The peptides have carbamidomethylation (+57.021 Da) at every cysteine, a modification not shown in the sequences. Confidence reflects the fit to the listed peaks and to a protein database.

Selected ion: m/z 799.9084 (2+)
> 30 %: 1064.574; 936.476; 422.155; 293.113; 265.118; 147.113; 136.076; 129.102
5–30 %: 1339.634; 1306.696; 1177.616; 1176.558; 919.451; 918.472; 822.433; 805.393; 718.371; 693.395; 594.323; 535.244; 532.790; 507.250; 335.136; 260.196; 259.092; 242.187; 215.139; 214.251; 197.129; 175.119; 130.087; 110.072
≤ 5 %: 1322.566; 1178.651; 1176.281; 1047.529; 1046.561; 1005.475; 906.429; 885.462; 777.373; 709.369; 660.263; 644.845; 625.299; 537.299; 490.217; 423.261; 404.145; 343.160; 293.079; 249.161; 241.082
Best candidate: YEEIKNEVGNYIK
ID confidence: 99%
Other candidates: -
Molecular formula: C72H111N17O24
Precursor mass error: +2.2 ppm
Matched intensity: 88%
Bonds covered: 12 of 12
Observed mass: 1597.802 Da
Fragment assignments:
| m/z | ion |
|---|---|
| 129.102 | y1-H2O |
| 130.087 | y1-NH3 |
| 136.076 | immonium Y |
| 147.113 | y1 |
| 241.082 | internal EE-H2O |
| 242.187 | y2-H2O |
| 259.092 | internal EE |
| 260.196 | y2 |
| 265.118 | a2 |
| 293.113 | b2 |
| 335.136 | internal GNY |
| 343.160 | internal NEV |
| 404.145 | b3-H2O |
| 422.155 | b3 |
| 423.261 | y3 |
| 532.790 | y9++ |
| 535.244 | b4 |
| 537.299 | y4 |
| 594.323 | y5 |
| 644.845 | y11-H2O++ |
| 693.395 | y6 |
| 709.369 | y12-H2O++ |
| 718.371 | y12++ |
| 777.373 | b6 |
| 822.433 | y7 |
| 906.429 | b7 |
| 918.472 | y8-H2O |
| 919.451 | y8-NH3 |
| 936.476 | y8 |
| 1005.475 | b8 |
| 1046.561 | y9-H2O |
| 1047.529 | y9-NH3 |
| 1064.574 | y9 |
| 1176.558 | b10 |
| 1306.696 | y11 |
| 1339.634 | b11 |

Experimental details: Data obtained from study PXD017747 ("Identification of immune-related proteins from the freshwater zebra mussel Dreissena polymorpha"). The sample is from Dreissena polymorpha. Digest: trypsin. Tandem mass spectra were obtained on Q Exactive HF.